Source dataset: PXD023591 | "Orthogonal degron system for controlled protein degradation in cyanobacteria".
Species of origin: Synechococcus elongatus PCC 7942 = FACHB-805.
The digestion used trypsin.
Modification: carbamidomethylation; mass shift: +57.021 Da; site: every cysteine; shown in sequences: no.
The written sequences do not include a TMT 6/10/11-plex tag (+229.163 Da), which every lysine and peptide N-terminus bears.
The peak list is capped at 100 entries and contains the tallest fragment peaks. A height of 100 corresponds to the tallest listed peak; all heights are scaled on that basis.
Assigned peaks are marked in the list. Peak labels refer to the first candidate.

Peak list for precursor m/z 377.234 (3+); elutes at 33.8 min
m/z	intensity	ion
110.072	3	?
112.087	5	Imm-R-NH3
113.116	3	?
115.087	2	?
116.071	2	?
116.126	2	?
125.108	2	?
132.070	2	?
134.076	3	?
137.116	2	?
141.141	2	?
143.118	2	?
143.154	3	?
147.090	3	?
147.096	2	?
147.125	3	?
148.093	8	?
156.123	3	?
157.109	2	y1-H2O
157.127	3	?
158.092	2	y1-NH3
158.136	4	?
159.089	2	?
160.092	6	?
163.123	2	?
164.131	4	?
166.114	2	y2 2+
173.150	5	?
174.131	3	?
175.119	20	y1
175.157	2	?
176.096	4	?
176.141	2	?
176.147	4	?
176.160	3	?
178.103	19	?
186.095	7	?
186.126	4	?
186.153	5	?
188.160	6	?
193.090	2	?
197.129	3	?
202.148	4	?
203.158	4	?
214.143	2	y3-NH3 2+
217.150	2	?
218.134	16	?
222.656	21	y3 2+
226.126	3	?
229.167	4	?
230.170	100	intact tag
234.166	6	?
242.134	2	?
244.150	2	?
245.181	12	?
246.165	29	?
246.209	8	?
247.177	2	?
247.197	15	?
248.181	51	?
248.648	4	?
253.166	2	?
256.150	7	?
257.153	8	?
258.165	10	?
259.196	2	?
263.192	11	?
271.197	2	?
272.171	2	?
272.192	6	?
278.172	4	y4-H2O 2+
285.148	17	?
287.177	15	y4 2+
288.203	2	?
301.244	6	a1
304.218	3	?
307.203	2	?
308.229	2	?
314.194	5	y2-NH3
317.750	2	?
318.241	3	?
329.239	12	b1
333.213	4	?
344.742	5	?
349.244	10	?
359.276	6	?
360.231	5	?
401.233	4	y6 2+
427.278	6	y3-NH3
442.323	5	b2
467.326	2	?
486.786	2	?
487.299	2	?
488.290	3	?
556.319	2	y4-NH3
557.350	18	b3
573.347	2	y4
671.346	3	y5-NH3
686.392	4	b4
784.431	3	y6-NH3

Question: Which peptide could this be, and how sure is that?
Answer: VLDELRR, secure

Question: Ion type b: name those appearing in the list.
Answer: b1, b2, b3 and b4.